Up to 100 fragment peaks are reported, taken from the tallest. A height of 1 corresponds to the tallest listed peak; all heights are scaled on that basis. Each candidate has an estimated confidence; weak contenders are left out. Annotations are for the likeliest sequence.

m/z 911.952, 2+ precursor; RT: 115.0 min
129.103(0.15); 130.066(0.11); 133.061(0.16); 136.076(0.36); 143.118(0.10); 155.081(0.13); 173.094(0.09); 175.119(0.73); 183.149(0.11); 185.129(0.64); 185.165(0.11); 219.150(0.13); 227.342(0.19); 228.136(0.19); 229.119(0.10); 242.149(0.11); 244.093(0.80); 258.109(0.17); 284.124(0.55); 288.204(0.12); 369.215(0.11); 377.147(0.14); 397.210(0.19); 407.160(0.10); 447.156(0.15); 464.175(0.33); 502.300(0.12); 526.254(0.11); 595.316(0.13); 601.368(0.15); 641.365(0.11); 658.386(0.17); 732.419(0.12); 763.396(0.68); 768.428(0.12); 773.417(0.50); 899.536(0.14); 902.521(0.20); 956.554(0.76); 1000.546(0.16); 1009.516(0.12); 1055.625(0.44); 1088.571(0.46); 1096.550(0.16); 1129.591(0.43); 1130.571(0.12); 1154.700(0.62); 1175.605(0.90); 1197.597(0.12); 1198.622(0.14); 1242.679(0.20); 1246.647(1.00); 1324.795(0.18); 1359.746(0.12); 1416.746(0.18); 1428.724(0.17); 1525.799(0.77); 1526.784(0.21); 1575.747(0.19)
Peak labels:
- 1246.647: y12+
- 1175.605: y11+
- 244.093: b2+
- 175.119: y1+
- 1088.571: y10+
- 136.076: Y immonium
- 464.175: b4+
- 902.521: y8+
- 1416.746: y14+
- 258.109: int(GEA)
- 601.368: y5+
- 447.156: b4-NH3+
- 732.419: y6+
- 1359.746: y13+
- 242.149: int(GLA)
- 407.160: b3+
Call: DQYGLASGEAVMALIER
P(correct): 99%
Calculated mass: 1821.8931 Da | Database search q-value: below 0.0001 | Protein: Dihydroxy-acid dehydratase (ilvD, A1B3I2) | Organism: Paracoccus denitrificans | Observed mass: 1821.889 Da | Stretches of unproven order: D1-Q2, G8-E9, A10-V11, A13-E16
Likely interfering peptide: LALPGEIENLDQEILR/2 at m/z 912.00, with b2+ 185.129, y2+ 288.204, y5+ 658.386, y6+ 773.417, y8+ 1000.546, y9+ 1129.591, y10+ 1242.679

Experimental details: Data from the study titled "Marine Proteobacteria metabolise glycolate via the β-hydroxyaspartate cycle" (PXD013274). The sample material stems from Paracoccus denitrificans PD1222. Peptides were produced with trypsin as the protease. Instrument = Q Exactive.